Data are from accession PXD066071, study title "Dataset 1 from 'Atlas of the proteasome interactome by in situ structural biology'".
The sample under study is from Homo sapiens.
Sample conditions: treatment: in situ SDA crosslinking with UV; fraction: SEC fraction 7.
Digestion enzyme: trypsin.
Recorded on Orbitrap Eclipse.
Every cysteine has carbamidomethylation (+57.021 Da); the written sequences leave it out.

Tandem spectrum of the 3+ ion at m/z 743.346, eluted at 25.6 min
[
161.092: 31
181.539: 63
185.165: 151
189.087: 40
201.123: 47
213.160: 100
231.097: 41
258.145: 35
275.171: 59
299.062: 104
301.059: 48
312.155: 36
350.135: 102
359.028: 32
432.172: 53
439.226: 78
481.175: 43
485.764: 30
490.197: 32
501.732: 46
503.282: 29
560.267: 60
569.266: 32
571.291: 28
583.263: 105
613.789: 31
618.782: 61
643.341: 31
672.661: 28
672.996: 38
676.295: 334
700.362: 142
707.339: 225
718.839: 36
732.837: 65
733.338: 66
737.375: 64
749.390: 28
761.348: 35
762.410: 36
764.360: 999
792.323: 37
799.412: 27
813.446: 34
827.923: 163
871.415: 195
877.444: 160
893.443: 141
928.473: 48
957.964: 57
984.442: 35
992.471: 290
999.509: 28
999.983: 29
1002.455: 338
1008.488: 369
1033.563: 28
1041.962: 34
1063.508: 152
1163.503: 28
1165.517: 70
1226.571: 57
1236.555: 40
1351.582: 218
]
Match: TSDQKPDVMYADIGGM[Oxidation]DIQK (99%)
Mods: oxidation on M16
Chemical formula: C93H150N24O35S2
Share of listed intensity explained: 70%
Bond coverage: 12 of 19
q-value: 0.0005
Measured neutral mass: 2227.016 Da
Cleavage: one end was not made by the enzyme
Peak labels: 275.171 [y2] | 503.282 [y4] | 707.339 [y6] | 764.360 [y7] | 877.444 [y8] | 439.226 [y8++] | 992.471 [y9] | 1063.508 [y10] | 1226.571 [y11] | 613.789 [y11++] | 189.087 [b2] | 432.172 [b4] | 560.267 [b5] | 871.415 [b8] | 1002.455 [b9] | 501.732 [b9++] | 1165.517 [b10] | 583.263 [b10++] | 1236.555 [b11] | 618.782 [b11++] | 1351.582 [b12] | 676.295 [b12++] | 732.837 [b13++] | 761.348 [b14++] | 258.145 [y2-NH3] | 643.341 [y6-CH4SO] | 700.362 [y7-CH4SO] | 813.446 [y8-CH4SO] | 928.473 [y9-CH4SO] | 999.509 [y10-CH4SO] | 984.442 [b9-H2O] | 161.092 [a2] | 312.155 [internal PDV] | 350.135 [internal YAD] | 481.175 [internal MYAD] | 733.338 [b13++ 13C]